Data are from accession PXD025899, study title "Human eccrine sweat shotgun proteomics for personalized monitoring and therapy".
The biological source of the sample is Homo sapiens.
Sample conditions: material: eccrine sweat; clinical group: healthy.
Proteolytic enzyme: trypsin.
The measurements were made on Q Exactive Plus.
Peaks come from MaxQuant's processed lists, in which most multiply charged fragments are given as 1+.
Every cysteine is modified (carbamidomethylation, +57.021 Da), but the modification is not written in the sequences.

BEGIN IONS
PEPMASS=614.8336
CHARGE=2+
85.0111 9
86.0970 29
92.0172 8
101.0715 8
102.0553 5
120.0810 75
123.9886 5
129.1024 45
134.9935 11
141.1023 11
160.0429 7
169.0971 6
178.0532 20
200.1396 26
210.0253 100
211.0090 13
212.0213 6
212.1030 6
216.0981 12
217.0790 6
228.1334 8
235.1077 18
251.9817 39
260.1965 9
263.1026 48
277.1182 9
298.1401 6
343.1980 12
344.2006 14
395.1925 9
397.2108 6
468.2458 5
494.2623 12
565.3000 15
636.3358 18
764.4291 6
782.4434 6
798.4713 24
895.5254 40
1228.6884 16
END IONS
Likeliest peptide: FDAPPEAVAAKL (75%)
Precursor neutral mass: 1227.653 Da
Ion assignments:
120.0810,immonium F
263.1026,b2
895.5254,y9
86.0970,immonium L/I
798.4713,y8
235.1077,a2
565.3000,int(PPEAVA)
494.2623,int(PPEAV)
260.1965,y2
395.1925,int(APPE)
298.1401,int(PEA)
397.2108,int(PEAV)
468.2458,int(PEAVA)
102.0553,immonium E